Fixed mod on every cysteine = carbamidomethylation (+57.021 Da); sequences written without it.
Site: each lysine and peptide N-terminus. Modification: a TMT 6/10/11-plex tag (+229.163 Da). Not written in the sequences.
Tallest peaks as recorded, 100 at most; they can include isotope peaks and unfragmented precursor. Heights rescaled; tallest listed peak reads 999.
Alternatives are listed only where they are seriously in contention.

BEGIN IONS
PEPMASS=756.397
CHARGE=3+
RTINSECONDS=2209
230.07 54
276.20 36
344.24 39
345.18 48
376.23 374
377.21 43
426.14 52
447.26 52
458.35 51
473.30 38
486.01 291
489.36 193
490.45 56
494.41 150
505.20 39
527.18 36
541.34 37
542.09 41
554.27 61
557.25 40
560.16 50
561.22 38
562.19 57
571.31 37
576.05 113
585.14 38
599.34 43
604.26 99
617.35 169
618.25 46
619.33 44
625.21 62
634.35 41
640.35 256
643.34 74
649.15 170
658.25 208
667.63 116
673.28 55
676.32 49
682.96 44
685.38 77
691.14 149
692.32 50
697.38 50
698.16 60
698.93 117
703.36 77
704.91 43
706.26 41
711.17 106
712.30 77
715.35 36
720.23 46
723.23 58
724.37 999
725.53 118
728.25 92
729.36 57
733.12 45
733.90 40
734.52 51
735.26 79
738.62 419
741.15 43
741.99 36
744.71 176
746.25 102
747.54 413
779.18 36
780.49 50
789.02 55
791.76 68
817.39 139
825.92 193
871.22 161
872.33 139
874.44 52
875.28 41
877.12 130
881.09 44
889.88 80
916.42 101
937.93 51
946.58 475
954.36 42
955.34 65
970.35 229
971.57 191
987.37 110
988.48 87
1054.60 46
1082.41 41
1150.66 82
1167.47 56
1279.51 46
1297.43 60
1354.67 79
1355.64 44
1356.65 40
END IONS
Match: CLTSPQAYENQEQLK
How sure: 99%
Mods: only the fixed ones | Calculated mass: 2266.1669 Da | Explained intensity: 29% | Bonds covered: 11 of 14 | From protein: Sodium/hydrogen exchanger 6 (SLC9A6, Q92581) | Position in protein: 603-617 | Precursor neutral mass: 2266.169 Da | Residues whose order the peaks leave open: C1-T3, P5-Q6
Marked peaks: y1 = 376.23, y1 iso1 = 377.21, y2 = 489.36, y2 iso1 = 490.45, b7^2 = 494.41, b8^2 = 576.05, b3 = 604.26, y3 = 617.35, y3 iso1 = 618.25, b9^2 = 640.35, b4-H2O = 673.28, y9^2 = 676.32, b4 = 691.14, b4 iso1 = 692.32, y4 = 746.25, y11^2 = 789.02, b12^2 = 825.92, y5 = 874.44, b6 = 916.42, b14^2 = 946.58, b7 = 987.37, b8 = 1150.66, b9 = 1279.51

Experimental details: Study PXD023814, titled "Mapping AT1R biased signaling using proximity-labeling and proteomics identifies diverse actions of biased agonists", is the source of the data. Sampled organism(s): Homo sapiens. Doxycycline-induced AT1R-APEX cells, biotin-phenol/H2O2 labeling, TCA precipitation, streptavidin enrichment, LysC/trypsin on-bead digestion, SL-TMT labeling and pooling, Sep-Pak C18; Orbitrap Fusion / Fusion Lumos LC-MS/MS. Sample conditions: material: cells (streptavidin-enriched proximity-labeled proteins); genotype: doxycycline-inducible AT1R-APEX overexpression; extract: biotin-streptavidin enrichment; method: TMT multiplexed labeling, Orbitrap. Enzyme: trypsin. Ion dissociation was performed by CID. Fragment tolerance: 0.5 m/z.